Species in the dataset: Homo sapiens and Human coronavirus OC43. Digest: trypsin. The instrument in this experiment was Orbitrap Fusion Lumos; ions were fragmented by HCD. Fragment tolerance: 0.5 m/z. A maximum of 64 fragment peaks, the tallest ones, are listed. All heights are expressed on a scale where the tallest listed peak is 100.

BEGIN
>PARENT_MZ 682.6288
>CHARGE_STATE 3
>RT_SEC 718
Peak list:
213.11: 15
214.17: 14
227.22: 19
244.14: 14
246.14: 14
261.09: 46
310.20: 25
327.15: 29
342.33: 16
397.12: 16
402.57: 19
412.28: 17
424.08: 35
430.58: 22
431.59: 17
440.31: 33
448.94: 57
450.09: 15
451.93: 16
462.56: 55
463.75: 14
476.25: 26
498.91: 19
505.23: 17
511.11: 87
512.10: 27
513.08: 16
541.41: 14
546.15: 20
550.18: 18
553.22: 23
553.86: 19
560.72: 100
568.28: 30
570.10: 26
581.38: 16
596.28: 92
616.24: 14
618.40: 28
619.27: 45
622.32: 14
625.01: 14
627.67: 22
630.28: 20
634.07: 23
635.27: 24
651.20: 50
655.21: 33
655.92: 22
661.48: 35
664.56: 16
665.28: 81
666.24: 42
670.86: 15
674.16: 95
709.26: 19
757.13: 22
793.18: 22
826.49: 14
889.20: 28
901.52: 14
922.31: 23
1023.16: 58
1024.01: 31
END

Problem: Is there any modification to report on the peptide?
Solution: Yep: acetylation on the N-terminus and oxidation on M5.

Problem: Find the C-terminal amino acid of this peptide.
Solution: K (lysine).

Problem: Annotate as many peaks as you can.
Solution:
246.14 → y2 +VK
793.18 → y7
397.12 → y7^2
922.31 → y8 +E
630.28 → y11^2 +HVT
901.52 → y16^2
616.24 → b5
462.56 → b8^2 +NGH
1023.16 → y9 or b9

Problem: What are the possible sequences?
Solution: (+42.01)-TTSHM(+15.99)NGHVTEESDSEVK
ID confidence: almost certain

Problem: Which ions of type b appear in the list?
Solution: b5 and b8.